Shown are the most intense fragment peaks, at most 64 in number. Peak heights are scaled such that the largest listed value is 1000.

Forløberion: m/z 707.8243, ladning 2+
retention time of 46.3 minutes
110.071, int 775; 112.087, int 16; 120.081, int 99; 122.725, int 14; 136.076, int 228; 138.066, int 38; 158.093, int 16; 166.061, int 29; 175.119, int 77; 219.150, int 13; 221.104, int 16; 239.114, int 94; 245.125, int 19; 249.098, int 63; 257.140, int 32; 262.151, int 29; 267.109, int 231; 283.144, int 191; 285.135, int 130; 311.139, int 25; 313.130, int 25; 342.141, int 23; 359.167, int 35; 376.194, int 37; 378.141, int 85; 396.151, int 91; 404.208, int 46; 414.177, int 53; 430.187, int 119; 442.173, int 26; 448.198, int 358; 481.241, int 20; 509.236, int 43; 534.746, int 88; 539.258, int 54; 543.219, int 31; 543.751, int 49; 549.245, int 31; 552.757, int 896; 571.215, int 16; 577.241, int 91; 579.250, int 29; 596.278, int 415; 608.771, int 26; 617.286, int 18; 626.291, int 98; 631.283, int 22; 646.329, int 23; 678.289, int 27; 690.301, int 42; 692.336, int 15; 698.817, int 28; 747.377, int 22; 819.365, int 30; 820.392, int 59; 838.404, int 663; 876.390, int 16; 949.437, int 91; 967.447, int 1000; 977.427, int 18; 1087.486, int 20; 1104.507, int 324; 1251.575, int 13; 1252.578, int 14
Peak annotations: 110.071: imm. H, 112.087: imm. R-17, 120.081: imm. F, 136.076: imm. Y, 158.093: y1-17, 175.119: y1, 239.114: internal HE-28, 245.125: y2-17, 249.098: internal HE-18, 257.140: internal FH-28, 262.151: y2, 267.109: internal HE, 283.144: a2, 285.135: internal FH, 311.139: b2, 359.167: y3-17, 376.194: y3, 378.141: internal HEE-18, 396.151: internal HEE, 414.177: internal FHE, 430.187: b3-18, 448.198: b3, 509.236: internal HEEI, 539.258: y4, 543.219: internal FHEE, 543.751: y9-18^2+, 549.245: a4, 552.757: y9^2+, 577.241: b4, 579.250: y5-17, 596.278: y5, 617.286: y10-18^2+, 626.291: y10^2+, 692.336: y6-17, 698.817: prec-18^2+, 819.365: b6, 820.392: y7-18, 838.404: y7, 876.390: b7, 949.437: y8-18, 967.447: y8, 1087.486: y9-17, 1104.507: y9, 1251.575: y10, 1252.578: y10 M+1
Putative peptide: YFHEEIGYNSR - 99%
Mods: none; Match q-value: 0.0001; Measured neutral mass: 1413.634 Da; Residues the ladder does not order: E5-I6

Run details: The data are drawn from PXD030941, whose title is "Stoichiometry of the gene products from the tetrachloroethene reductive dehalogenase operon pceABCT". Species: Dehalobacter restrictus. Digestion protease: trypsin. Acquisition: HCD on Orbitrap Exploris 480.